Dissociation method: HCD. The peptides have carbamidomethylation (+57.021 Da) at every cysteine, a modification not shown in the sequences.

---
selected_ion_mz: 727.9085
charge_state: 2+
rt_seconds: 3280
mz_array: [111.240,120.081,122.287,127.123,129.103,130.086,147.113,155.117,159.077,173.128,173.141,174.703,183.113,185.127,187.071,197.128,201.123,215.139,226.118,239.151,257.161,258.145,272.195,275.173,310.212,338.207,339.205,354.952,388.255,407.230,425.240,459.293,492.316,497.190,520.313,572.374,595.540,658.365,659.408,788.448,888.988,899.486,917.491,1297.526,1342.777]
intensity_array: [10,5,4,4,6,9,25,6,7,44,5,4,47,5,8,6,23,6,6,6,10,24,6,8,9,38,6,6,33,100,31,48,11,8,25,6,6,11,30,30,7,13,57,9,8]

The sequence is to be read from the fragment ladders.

Converting the precursor at m/z 727.9085 (2+) to neutral mass gives 1453.802 Da.

Series: y; read from: C-terminus; start: water plus a proton (19.018):
y1 147.113: +128.095 = K
y2 275.173: +128.060 = Q
y3 388.255: +113.082 = L/I
y4 459.293: +71.038 = A
y5 572.374: +113.081 = L/I
y6 659.408: +87.034 = S
y7 788.448: +129.040 = E
y8 917.491: +129.043 = E
Subtract the last y ion from the whole peptide (MH+): 537.32 = a gap, left open

b series | from N-terminus | start H+ (1.007):
b ion 338.207: +337.200 = a gap, left open
b ion 425.240: +87.033 = S

The complement of y 917.491 lies 113.09 from b 425.240: L/I

So far the sequence reads [337.200]SLEESLALQK, with masses in place of the unread parts. Read L as L or I.

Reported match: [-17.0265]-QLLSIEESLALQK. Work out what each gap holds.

[-17.0265]-QLL weighs 337.200, for the gap of 337.200.
Its calculated mass is 1453.803 Da, and the precursor gives 1453.802.

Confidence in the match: 0.99
Fragment assignments:
y1-H2O	129.103
y1-NH3	130.086
y1	147.113
int(LS-CO)	173.128
int(LS-H2O)	183.113
int(LA)	185.127
a2	197.128
int(LS)	201.123
y2-H2O	257.161
y2-NH3	258.145
y2	275.173
a3	310.212
b3	338.207
y3	388.255
b4-H2O	407.230
b4	425.240
y4	459.293
b5-H2O	520.313
y5	572.374
y6	659.408
y7	788.448
y8-H2O	899.486
y8	917.491